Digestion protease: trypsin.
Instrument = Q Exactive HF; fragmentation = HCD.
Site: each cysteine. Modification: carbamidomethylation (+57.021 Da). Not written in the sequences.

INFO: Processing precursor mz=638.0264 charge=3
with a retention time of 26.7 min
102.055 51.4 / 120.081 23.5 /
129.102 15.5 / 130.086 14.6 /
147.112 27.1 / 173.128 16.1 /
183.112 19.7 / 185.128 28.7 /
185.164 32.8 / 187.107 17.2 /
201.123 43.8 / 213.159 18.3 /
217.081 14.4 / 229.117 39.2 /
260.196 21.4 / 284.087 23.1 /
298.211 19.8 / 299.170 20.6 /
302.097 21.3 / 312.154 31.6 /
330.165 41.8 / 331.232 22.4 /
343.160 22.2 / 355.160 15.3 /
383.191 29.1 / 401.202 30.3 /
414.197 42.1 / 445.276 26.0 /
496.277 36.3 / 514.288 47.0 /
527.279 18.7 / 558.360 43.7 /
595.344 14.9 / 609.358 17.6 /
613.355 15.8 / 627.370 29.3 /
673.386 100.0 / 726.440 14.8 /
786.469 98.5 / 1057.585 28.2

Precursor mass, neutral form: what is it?
It comes to 1911.057 Da, via (m/z − 1.00728) × 3.

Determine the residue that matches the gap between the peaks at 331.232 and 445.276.
Gap 114.044: asparagine (N), residue mass 114.043.

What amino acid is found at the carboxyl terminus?
Lysine, i.e. K.

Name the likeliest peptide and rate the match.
{"LSELALVEGDVIDLNALK": "almost certain"}

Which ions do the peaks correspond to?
{"y1": 147.112, "y2": 260.196, "y3": 331.232, "y4": 445.276, "y5": 558.360, "y6": 673.386, "y7": 786.469, "y10": 1057.585, "b2": 201.123, "b3": 330.165, "b5": 514.288, "b6": 627.370, "b7": 726.440, "y1-H2O": 129.102, "y1-NH3": 130.086, "b2-H2O": 183.112, "b3-H2O": 312.154, "b5-H2O": 496.277, "b6-H2O": 609.358, "a2": 173.128, "int(LA)": 185.128, "int(LV-CO)": 185.164, "int(LV)": 213.159, "int(SE)": 217.081, "int(VE)": 229.117, "int(EGD-H2O)": 284.087, "int(LAL)": 298.211, "int(LNA)": 299.170, "int(EGD)": 302.097, "int(DLN)": 343.160, "int(SELA)": 401.202, "int(DLNA)": 414.197, "immonium E": 102.055}

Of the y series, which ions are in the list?
y1, y2, y3, y4, y5, y6, y7 and y10.

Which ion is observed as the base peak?
You are looking at y6 at m/z 673.386, which corresponds to the last 6 residues (DLNALK), charge 1+.

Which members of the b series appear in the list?
b2, b3, b5, b6 and b7.